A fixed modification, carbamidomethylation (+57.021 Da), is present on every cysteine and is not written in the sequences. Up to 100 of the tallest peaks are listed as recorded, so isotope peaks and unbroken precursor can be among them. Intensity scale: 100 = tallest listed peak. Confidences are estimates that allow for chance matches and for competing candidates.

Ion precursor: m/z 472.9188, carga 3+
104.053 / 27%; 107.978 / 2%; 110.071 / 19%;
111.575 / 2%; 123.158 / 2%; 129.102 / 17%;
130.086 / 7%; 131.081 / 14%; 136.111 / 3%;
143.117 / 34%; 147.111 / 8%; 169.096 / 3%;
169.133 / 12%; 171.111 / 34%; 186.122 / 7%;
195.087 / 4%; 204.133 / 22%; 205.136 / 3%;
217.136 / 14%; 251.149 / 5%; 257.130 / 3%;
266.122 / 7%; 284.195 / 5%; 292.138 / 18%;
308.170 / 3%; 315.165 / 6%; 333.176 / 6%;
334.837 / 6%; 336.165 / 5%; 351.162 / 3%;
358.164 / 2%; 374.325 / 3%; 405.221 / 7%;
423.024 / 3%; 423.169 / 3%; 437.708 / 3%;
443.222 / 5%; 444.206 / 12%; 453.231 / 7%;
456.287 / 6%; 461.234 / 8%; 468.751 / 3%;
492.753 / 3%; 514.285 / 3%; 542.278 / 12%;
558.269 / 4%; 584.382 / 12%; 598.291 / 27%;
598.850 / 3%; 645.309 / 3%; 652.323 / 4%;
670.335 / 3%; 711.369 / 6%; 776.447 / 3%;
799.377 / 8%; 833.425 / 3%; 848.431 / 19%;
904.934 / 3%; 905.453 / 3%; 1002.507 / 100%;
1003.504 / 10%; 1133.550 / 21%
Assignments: 147.111 y1 +K, 204.133 y2 +G, 333.176 y3 +E, 461.234 y4 +Q, 598.291 y5 +H, 711.369 y6 +I, 848.431 y7 +H, 905.453 y8 +G, 453.231 y8²⁺, 1002.507 y9 +P, 1133.550 y10 +M, 652.323 y12²⁺ +GI, 171.111 b2 +IG, 284.195 b3 +I, 129.102 y1-H2O, 130.086 y1-NH3, 186.122 y2-H2O, 315.165 y3-H2O, 443.222 y4-H2O, 444.206 y4-NH3, 492.753 y9-H2O²⁺, 558.269 y10-H2O²⁺, 143.117 a2, 195.087 int(GH), 251.149 int(HI), 266.122 int(HQ), 292.138 int(PGH), 308.170 int(GHI), 405.221 int(PGHI), 542.278 int(PGHIH), 670.335 int(PGHIHQ), 104.053 immonium M, 110.071 immonium H, 205.136 y2 isotope, 1003.504 y9 isotope
Proposed peptides:
* IGIMPGHIHQEGK	99%
Mass error: +0.2 ppm
Cleavages seen: 12 of 12
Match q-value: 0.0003

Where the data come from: enzyme=trypsin. Mass spectrometer used: Q Exactive. These are deconvoluted peaks, so an ion of higher charge, the precursor included, can appear at its 1+ m/z.